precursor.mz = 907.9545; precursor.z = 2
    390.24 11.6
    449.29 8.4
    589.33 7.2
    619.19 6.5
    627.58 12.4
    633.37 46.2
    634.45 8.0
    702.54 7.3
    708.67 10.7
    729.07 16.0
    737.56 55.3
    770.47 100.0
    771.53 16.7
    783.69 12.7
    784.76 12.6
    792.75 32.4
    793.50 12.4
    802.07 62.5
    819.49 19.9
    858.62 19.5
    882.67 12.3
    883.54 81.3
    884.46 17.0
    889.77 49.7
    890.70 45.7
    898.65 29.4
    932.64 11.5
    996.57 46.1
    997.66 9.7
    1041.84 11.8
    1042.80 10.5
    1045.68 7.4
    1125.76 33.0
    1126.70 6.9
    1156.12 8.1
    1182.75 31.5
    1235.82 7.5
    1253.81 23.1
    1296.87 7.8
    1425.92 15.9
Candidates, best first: {"VIEGYQEIIHNESQR": 0.99}
Mods: none | Precursor error: -0.8 ppm | Matched intensity: 69% | Bonds covered: 11 of 14 | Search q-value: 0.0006 | From protein: Thymidylate kinase (tmk, P65248) | Species: Staphylococcus aureus | Neutral mass: 1813.894 Da | Stretches of unproven order: G4-Y5, S13-R15
Marked peaks: y3+ 390.24; y5+ 633.37; y6+ 770.47; y7+ 883.54; y8+ 996.57; y9+ 1125.76; y10+ 1253.81; y10++ 627.58; y12++ 737.56; y13++ 802.07; y14++ 858.62; b7+ 819.49; b8+ 932.64; b9+ 1045.68; b10+ 1182.75; b11+ 1296.87; b12+ 1425.92; y10-H2O+ 1235.82; y5+ M+1 634.45; y6+ M+1 771.53; y7+ M+1 884.46; y8+ M+1 997.66; y9+ M+1 1126.70

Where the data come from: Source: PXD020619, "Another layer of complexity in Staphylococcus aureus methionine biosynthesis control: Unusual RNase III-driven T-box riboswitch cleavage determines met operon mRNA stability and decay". The sample was obtained from Staphylococcus aureus subsp. aureus str. Newman. Sample conditions: strain: Newman; material: cells; medium: chemically defined medium without methionine; treatment: methionine addition after methionine deprivation; dose: 10 mM methionine. Proteins were cut into peptides with trypsin. MS2 resolution: low (0.5 m/z tolerance).